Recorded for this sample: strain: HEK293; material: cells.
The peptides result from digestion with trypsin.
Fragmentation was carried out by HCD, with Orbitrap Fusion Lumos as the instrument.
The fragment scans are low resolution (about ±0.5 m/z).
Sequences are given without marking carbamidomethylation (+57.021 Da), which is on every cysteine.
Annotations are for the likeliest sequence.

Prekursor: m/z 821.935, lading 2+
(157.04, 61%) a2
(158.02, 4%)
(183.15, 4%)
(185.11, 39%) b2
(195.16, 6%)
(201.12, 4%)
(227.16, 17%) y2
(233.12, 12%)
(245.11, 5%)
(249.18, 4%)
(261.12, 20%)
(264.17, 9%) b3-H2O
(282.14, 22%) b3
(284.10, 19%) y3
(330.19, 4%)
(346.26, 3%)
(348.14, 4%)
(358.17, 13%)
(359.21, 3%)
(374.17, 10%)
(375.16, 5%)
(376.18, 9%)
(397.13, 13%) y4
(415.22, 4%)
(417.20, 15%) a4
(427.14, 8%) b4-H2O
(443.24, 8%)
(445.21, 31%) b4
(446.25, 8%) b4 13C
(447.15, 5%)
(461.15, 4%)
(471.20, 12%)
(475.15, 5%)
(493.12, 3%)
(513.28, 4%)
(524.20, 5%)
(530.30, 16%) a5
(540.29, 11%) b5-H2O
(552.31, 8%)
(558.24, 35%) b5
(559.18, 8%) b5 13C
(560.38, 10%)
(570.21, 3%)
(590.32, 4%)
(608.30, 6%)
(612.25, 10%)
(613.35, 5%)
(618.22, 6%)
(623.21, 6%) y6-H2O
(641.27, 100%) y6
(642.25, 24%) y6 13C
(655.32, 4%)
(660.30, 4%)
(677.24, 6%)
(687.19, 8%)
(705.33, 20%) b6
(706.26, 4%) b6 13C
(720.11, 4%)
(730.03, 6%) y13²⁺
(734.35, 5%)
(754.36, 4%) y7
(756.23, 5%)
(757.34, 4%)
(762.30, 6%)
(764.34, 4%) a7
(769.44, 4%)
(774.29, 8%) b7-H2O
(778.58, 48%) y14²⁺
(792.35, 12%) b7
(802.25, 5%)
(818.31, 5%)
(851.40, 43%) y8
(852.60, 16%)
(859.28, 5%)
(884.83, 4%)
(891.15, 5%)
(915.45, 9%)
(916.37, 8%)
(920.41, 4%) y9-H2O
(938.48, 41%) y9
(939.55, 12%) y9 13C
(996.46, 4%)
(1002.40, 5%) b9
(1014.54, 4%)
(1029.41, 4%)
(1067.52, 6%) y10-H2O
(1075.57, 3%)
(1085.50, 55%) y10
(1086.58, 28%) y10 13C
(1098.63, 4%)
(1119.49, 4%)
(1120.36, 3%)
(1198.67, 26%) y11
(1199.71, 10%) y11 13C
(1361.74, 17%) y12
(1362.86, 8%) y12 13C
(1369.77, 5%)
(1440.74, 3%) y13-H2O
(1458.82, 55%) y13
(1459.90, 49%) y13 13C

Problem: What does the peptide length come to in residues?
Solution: Residues: 15.

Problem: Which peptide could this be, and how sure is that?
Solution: SPPYIFSPIPFLGHA [99%]

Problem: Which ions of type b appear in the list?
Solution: b2, b3, b4, b5, b6, b7 and b9.

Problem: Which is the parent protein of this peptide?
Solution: Lanosterol 14-alpha demethylase (CYP51A1, Q16850, Homo sapiens), residues 66 to 80.

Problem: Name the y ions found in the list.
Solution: y2, y3, y4, y6, y7, y8, y9, y10, y11, y12, y13 and y14.

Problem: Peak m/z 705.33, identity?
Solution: At m/z 705.33: b6, corresponding to the first 6 residues (SPPYIF), charge 1+.